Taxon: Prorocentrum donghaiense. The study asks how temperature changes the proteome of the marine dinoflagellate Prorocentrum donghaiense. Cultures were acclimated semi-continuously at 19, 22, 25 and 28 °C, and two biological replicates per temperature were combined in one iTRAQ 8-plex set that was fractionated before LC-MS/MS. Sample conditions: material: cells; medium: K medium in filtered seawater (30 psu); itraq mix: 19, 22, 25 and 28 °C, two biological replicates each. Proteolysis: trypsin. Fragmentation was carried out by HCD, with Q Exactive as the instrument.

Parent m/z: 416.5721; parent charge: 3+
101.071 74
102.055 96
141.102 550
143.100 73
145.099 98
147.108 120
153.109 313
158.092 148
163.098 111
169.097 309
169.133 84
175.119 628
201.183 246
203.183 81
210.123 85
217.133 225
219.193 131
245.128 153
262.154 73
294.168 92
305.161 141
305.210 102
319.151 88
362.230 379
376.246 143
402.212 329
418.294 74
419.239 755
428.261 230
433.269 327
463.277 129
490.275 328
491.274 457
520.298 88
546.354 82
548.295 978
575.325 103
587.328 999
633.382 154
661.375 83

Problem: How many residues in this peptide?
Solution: It contains 9 residues.

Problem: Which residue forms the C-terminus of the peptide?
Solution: R, arginine.

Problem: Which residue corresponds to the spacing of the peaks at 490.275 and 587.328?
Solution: The residue matching the gap of 97.053 is proline (P), residue mass 97.053.

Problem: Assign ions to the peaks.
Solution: 175.119: y(1) | 419.239: y(3) | 210.123: y(3)^2+ | 490.275: y(4) | 587.328: y(5) | 294.168: y(5)^2+ | 362.230: b(1) | 491.274: b(2) | 548.295: b(3) | 661.375: b(4) | 158.092: y(1)-17 | 305.161: y(2)-17 | 402.212: y(3)-17 | 463.277: a(2) | 520.298: a(3) | 633.382: a(4) | 141.102: PA-28 internal | 169.097: PA internal | 217.133: PF-28 internal | 245.128: PF internal | 102.055: imm E | 305.210: intact tag

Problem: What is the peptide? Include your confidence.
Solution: {"[+304.2054]-GEGLPAPFR": "99%"}

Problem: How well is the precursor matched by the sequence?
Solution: By calculation the m/z is 416.5732, which means an error of -2.6 ppm.

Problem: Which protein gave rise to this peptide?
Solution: Clathrin heavy chain (PCOR1329_LOCUS22680, A0ABN9RQ16, Prorocentrum cordatum), residues 251 to 259; the same sequence is also encoded elsewhere (other genes: 1).

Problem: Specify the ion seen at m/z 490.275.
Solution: Peak m/z 490.275 -> y(4): the last 4 residues (APFR), charge 1+.

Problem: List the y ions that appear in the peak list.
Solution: y1, y3, y4 and y5.